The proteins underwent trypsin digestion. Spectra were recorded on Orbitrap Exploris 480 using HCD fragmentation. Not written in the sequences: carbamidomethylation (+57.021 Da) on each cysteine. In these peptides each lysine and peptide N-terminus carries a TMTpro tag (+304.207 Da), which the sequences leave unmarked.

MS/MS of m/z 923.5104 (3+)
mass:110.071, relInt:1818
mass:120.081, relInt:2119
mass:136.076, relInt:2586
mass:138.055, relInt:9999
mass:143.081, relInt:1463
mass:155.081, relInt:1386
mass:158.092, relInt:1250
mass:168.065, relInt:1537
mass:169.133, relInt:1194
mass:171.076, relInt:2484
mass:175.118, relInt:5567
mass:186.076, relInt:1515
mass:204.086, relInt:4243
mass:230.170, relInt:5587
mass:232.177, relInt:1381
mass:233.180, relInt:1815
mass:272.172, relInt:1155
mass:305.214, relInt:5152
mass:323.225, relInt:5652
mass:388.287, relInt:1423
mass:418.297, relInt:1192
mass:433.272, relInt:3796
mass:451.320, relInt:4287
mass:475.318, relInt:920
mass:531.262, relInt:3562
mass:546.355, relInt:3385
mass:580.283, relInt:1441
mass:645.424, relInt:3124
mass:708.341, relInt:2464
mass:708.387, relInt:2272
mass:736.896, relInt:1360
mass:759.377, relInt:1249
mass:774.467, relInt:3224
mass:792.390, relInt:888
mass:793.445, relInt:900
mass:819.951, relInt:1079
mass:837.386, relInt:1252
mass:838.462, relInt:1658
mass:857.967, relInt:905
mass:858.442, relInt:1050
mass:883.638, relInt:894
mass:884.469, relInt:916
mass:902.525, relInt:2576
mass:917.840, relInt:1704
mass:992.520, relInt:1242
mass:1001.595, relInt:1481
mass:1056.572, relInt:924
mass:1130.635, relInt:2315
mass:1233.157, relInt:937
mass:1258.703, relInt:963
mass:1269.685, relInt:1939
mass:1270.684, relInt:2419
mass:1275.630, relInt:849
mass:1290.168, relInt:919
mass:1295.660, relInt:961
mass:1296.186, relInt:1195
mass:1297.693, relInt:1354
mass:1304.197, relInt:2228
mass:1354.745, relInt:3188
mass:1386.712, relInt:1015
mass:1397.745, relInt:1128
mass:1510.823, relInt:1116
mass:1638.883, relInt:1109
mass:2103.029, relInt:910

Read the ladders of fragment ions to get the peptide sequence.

The 3+ precursor ion, m/z 923.5104, has neutral mass 2767.509 Da.

y series, C-terminal residue first, counted from water plus a proton (19.018):
y1 175.118: +156.100 = R
y ion 580.283: +405.165 = a gap that this step does not resolve
y ion 708.341: +128.058 = Q
y ion 837.386: +129.045 = E
y ion 1269.685: +432.299 = K(+304.21)
y ion 1397.745: +128.060 = Q
y ion 1510.823: +113.078 = L/I
y ion 1638.883: +128.060 = Q
Gap between the last y ion and the whole peptide (MH+): 1129.63 = a gap that this step does not resolve

For the b series, read from the N-terminus and start from a proton (1.007):
b1 433.272: +432.265 = Q with the terminal +304.21
b2 546.355: +113.083 = L/I
b3 645.424: +99.069 = V
b4 774.467: +129.043 = E
b5 902.525: +128.058 = Q
b6 1001.595: +99.070 = V
b7 1130.635: +129.040 = E
b8 1258.703: +128.068 = Q

So far the sequence reads QLVEQVEQLQKEQ<gap 405.165>R, with masses in place of the unread parts. Each L may be isoleucine.

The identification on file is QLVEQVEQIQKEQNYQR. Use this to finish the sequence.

405.165: NYQ, 405.165 by calculation
The whole peptide comes to 2767.511 Da, against 2767.509 measured.

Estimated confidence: confident, 99%
Explained peaks: 136.076 = Imm-Y | 158.092 = y1-17 | 175.118 = y1 | 305.214 = tag ion | 433.272 = b1 | 546.355 = b2 | 580.283 = y4 | 645.424 = b3 | 708.341 = y5 | 774.467 = b4 | 819.951 = y10^2 | 837.386 = y6 | 884.469 = y11^2 | 902.525 = b5 | 917.840 = parent-17^3 | 1001.595 = b6 | 1130.635 = b7 | 1258.703 = b8 | 1269.685 = y7 | 1270.684 = y7+i | 1297.693 = b16^2 | 1354.745 = b9-17 | 1397.745 = y8 | 1510.823 = y9 | 1638.883 = y10